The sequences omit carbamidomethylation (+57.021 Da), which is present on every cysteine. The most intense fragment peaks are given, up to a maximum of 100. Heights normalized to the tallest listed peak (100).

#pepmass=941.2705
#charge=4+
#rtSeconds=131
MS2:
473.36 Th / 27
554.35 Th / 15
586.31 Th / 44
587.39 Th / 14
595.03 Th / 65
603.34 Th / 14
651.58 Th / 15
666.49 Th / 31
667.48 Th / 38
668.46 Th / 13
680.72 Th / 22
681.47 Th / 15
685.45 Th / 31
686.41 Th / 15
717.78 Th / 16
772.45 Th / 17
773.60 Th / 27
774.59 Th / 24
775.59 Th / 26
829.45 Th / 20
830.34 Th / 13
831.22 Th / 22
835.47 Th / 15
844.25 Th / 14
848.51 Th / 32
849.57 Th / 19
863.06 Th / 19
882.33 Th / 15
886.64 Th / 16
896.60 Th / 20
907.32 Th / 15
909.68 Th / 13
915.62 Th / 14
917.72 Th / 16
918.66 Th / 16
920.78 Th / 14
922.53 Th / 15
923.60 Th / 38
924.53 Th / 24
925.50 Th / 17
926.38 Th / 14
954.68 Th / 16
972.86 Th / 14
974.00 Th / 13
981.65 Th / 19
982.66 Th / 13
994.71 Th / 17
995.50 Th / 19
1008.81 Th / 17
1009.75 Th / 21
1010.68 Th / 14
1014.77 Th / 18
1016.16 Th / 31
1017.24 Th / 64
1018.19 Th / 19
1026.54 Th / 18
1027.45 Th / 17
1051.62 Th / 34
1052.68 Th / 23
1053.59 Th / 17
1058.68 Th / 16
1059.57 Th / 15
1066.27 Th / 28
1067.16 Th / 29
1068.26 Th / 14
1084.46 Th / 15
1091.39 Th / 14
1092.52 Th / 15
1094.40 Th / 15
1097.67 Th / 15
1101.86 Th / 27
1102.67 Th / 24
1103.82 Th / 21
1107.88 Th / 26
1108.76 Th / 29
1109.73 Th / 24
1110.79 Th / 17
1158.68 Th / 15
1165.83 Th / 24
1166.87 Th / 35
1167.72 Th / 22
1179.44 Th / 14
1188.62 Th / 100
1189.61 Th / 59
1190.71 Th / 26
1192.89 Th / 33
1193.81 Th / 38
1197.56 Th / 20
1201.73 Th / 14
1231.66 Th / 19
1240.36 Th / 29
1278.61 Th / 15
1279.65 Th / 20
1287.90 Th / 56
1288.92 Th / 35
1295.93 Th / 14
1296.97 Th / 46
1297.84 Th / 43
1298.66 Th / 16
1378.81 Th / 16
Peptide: VLINLLPNTAQTVGIINSELLDQ(+0.98)LPDGAYVLNLAR
Conf.: 20%
Also possible: VLIN(+0.98)LLPNTAQTVGIINSELLDQLPDGAYVLNLAR (prob. 20%); VLINLLPNTAQTVGIIN(+0.98)SELLDQLPDGAYVLNLAR (prob. 20%); VLINLLPNTAQTVGIINSELLDQLPDGAYVLNLAR selected as M+1 (prob. 5%); another sequence or form (prob. 35%)
Neutral mass: 3761.053 Da
Annotated peaks (best match): {"473.36": "y4", "586.31": "y5", "587.39": "y5 isotope", "595.03": "y11^2", "666.49": "b6", "667.48": "y6-H2O", "685.45": "y6", "686.41": "y6 isotope", "848.51": "y7", "849.57": "y7 isotope", "994.71": "y18^2", "1051.62": "y19^2", "1166.87": "b22^2", "1188.62": "y11", "1189.61": "y11 isotope", "1287.90": "b24^2"}

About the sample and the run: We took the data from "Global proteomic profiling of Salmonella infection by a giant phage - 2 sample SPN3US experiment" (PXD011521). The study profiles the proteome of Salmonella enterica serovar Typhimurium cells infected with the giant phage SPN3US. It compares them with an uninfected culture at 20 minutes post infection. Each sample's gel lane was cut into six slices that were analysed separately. Digestion: trypsin. The instrument was LTQ Orbitrap Velos. Fragment m/z values are accurate only to about 0.5.